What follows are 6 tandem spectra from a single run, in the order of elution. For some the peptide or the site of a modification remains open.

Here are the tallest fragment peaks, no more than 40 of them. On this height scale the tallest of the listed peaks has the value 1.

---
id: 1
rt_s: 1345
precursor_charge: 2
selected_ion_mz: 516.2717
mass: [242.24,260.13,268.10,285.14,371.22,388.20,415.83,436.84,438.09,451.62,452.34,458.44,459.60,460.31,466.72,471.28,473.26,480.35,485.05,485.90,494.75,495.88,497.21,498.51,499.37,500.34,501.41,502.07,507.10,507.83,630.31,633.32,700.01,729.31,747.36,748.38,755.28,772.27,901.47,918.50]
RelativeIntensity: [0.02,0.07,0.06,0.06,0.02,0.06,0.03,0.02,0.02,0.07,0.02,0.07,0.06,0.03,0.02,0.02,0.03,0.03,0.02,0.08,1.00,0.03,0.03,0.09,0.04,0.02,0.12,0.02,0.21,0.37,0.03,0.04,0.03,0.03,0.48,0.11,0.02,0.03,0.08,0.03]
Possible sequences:
#1 IK(carb)NDEELK [fairly confident, 85%]
#2 (carb)-IKNDEELK [doubtful, 5%]
Too few site-determining ions to place the modification firmly.
Source protein: Arginase (rocF, P39138)
What each peak is, taking the likeliest candidate: 242.24 y2-H2O, 260.13 y2, 268.10 b2-NH3, 285.14 b2, 497.21 b4-NH3, 507.10 precursor-H2O^2, 633.32 y5, 729.31 y6-H2O, 747.36 y6, 748.38 y6 isotope, 755.28 b6-NH3, 772.27 b6, 901.47 y7-NH3, 918.50 y7

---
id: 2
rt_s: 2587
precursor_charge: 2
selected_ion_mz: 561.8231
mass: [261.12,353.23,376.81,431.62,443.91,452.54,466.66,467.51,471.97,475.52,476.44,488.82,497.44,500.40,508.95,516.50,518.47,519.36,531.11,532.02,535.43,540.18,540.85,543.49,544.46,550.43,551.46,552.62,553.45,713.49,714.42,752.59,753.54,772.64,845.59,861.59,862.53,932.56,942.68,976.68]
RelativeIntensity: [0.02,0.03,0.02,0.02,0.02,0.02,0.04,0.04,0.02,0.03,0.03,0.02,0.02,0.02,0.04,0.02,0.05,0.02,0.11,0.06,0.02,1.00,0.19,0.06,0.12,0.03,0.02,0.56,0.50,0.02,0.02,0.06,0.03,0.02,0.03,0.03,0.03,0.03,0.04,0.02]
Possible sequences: unknown

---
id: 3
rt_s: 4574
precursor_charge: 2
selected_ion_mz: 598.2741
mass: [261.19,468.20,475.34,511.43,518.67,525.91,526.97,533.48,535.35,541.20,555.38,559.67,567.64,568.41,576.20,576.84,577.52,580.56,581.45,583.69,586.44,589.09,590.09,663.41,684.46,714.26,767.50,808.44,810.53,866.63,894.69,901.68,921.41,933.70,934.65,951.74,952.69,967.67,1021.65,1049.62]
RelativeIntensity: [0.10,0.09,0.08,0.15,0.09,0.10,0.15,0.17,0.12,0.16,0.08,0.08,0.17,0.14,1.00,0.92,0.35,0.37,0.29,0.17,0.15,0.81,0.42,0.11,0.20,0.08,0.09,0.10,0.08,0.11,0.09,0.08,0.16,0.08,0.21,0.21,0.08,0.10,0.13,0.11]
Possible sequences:
#1 (carb)-MENDQFLQK [leaning, 80%]
#2 something unlisted [doubtful, 20%]
What each peak is: 511.43 y8^2, 533.48 b4, 535.35 y4, 589.09 precursor-H2O^2, 663.41 y5, 808.44 b6, 921.41 b7, 1021.65 y8, 1049.62 b8

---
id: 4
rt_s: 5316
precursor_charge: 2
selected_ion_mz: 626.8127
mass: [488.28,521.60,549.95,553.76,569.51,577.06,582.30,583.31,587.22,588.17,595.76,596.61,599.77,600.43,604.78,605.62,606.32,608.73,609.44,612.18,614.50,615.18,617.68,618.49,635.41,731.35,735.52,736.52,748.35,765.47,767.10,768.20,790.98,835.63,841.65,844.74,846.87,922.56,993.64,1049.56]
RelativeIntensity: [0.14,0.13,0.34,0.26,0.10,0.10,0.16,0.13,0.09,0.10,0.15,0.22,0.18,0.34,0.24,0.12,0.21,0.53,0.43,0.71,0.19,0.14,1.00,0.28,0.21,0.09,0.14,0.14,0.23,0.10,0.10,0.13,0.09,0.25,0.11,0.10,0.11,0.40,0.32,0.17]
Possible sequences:
#1 (cam)-DSASSIFNGIGK [tentative, 50%]
#2 something unlisted [tentative, 50%]
What each peak is: 488.28 y5, 617.68 precursor-H2O^2, 635.41 y6, 748.35 y7, 765.47 b7, 835.63 y8, 922.56 y9, 993.64 y10, 1049.56 b10

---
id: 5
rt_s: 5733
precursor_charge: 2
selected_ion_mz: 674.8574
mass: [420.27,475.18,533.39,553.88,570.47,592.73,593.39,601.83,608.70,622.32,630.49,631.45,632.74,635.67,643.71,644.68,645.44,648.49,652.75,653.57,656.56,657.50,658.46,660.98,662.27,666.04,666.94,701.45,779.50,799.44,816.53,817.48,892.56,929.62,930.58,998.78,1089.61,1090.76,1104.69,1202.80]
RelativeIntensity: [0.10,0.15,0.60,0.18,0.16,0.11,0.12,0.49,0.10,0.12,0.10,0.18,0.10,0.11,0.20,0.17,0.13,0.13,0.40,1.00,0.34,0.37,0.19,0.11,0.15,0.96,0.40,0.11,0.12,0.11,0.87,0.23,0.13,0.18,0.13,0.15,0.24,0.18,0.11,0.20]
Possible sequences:
#1 (carb)-GRTVIMDLC(cam)IK [tentative, 45%]
#2 something unlisted [tentative, 55%]
What each peak is: 420.27 y3, 533.39 y4, 570.47 b5, 601.83 b10^2, 631.45 y5-NH3, 648.49 y5, 666.04 precursor-H2O^2, 701.45 b6, 779.50 y6, 799.44 b7-NH3, 816.53 b7, 817.48 b7 isotope, 892.56 y7, 929.62 b8, 930.58 b8 isotope, 1089.61 b9, 1090.76 b9 isotope, 1202.80 b10

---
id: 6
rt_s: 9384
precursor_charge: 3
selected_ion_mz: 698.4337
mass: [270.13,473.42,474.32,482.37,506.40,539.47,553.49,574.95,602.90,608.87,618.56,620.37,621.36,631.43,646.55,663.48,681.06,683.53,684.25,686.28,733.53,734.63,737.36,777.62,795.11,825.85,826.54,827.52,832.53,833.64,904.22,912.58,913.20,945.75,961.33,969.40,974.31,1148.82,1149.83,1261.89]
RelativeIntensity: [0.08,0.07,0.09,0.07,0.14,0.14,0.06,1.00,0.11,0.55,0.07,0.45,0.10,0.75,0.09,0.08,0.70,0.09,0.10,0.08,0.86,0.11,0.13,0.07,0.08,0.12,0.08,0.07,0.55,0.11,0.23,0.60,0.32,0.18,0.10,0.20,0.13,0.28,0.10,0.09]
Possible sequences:
#1 (carb)-LLPTLLLRNALVLNPYVK [leaning, 65%]
#2 something unlisted [doubtful, 35%]
What each peak is: 270.13 b2, 473.42 y8^2, 482.37 b8^2, 506.40 y4, 539.47 b9^2, 553.49 a5, 574.95 b10^2, 608.87 y16^3, 620.37 y5, 621.36 y5 isotope, 631.43 b11^2, 646.55 y17^3, 681.06 b12^2, 733.53 y6, 734.63 y6 isotope, 737.36 b13^2, 832.53 y7, 833.64 y7 isotope, 912.58 y16^2, 945.75 y8 or b8-H2O, 969.40 y17^2, 974.31 b17^2, 1148.82 b10, 1149.83 b10 isotope, 1261.89 b11

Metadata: The sample derives from Bacillus subtilis subsp. subtilis str. 168. Conditions of this sample: strain: 168 trp+; material: cells; extract: Lys-C digest; method: LTQ Orbitrap Elite, CID. Fragmentation = CID. Expect fragment mass errors of up to 0.5 m/z.